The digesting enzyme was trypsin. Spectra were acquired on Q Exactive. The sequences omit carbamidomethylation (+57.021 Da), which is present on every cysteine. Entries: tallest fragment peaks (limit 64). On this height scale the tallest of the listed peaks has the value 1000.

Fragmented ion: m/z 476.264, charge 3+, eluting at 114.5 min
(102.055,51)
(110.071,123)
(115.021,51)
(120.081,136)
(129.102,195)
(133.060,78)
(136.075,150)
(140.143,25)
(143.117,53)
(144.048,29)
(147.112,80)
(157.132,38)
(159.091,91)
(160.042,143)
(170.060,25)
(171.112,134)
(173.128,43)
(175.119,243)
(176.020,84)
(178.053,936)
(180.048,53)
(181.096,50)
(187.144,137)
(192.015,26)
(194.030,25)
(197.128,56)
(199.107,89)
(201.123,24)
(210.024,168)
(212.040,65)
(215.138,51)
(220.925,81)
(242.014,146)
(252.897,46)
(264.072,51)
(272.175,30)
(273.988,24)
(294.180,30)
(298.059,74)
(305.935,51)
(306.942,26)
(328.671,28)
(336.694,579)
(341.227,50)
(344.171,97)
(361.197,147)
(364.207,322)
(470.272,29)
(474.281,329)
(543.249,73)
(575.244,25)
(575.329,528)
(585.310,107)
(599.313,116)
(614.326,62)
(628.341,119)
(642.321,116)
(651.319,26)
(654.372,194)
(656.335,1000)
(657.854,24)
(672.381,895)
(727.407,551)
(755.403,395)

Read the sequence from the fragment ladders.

Neutral mass 1425.770 Da (precursor m/z 476.264, 3+).

y-ion ladder, read starting at the C-terminus, from H2O plus a proton (19.018):
y1 175.119: +156.101 = R
y2 361.197: +186.078 = W
y3 474.281: +113.084 = L/I
y4 575.329: +101.048 = T
y5 672.381: +97.052 = P
Last y ion to whole peptide (MH+): 754.40 = an unread stretch

b ladder from the N-terminus, baseline proton = 1.007:
b? 341.227: +340.220 = an unread stretch
b? 470.272: +129.045 = E
b? 599.313: +129.041 = E
b? 656.335: +57.022 = G
b? 755.403: +99.068 = V

So far the sequence reads [gap 340.220]EEGVPTLWR, with masses in place of the unread parts. Leu and Ile weigh the same, so both are written L.

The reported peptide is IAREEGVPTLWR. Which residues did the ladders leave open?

IAR accounts for the 340.220 gap (calc. 340.222).
Whole peptide: calculated 1425.773 Da, measured 1425.770.

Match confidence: firm
Annotation: imm(E) (102.055) | a_2+ (157.132) | imm(W) (159.091) | internal PT-CO (171.112) | y_1+ (175.119) | internal PT-H2O (181.096) | internal TL-CO (187.144) | internal VP (197.128) | internal PT (199.107) | internal TL (215.138) | b_6++ (328.671) | y_5++ (336.694) | b_3+ (341.227) | y_2-NH3+ (344.171) | y_2+ (361.197) | b_4+ (470.272) | y_3+ (474.281) | y_4+ (575.329) | b_5+ (599.313) | a_6+ (628.341) | y_5-H2O+ (654.372) | b_6+ (656.335) | y_5+ (672.381) | a_7+ (727.407) | b_7+ (755.403)